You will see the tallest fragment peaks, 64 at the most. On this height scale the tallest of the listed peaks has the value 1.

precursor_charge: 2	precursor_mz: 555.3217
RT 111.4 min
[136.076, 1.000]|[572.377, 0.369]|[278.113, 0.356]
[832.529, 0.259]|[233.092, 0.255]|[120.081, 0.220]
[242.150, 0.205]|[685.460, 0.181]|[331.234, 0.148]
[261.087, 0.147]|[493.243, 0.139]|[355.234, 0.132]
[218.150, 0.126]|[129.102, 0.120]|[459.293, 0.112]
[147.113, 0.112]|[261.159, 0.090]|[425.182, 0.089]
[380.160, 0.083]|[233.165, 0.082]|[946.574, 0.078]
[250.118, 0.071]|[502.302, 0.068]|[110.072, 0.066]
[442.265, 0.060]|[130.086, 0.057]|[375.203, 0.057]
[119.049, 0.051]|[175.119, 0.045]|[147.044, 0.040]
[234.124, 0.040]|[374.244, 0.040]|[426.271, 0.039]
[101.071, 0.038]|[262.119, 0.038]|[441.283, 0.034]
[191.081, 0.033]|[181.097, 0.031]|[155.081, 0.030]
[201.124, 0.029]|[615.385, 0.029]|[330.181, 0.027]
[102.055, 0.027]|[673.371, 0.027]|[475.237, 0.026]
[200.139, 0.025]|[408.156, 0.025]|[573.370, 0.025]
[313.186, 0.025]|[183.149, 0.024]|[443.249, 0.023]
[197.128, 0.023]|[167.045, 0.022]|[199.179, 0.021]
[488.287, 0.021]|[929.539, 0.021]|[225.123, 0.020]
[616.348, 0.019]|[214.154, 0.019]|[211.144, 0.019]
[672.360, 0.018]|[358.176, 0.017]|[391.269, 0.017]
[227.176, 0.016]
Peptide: YNFILQIAK, 0.99
Modified residues: none
Calculated mass: 1108.6281 Da
Matched intensity: 80%
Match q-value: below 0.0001
From protein: Multimerin-1 (Mmrn1, B2RPV6)
Protein positions: 778-786
Neutral mass: 1108.629 Da
Assigned peaks: imm Q = 101.071 | imm F = 120.081 | y1-H2O = 129.102 | y1-NH3 = 130.086 | imm Y = 136.076 | y1 = 147.113 | int(IL-CO) = 199.179 | y2-H2O = 200.139 | y2-NH3 = 201.124 | int(LQ-CO) = 214.154 | y2 = 218.150 | int(IL) = 227.176 | int(FI-CO) = 233.165 | int(NF-CO) = 234.124 | int(LQ) = 242.150 | a2 = 250.118 | b2-NH3 = 261.087 | int(FI) = 261.159 | int(NF) = 262.119 | b2 = 278.113 | int(QIA) = 313.186 | y3 = 331.234 | int(ILQ) = 355.234 | int(FIL) = 374.244 | int(NFI) = 375.203 | b3-NH3 = 408.156 | b3 = 425.182 | int(LQIA) = 426.271 | y4-H2O = 441.283 | y4-NH3 = 442.265 | y4 = 459.293 | int(NFIL) = 488.287 | int(FILQ) = 502.302 | y5 = 572.377 | y6 = 685.460 | y7 = 832.529 | y8-NH3 = 929.539 | y8 = 946.574

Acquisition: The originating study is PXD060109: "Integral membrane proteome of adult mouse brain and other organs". Source species: Mus musculus. Recorded for this sample: genotype: wild type; material: spleen; extract: integral membrane fraction (carbonate-extracted); time: adult. Protein cleavage by trypsin.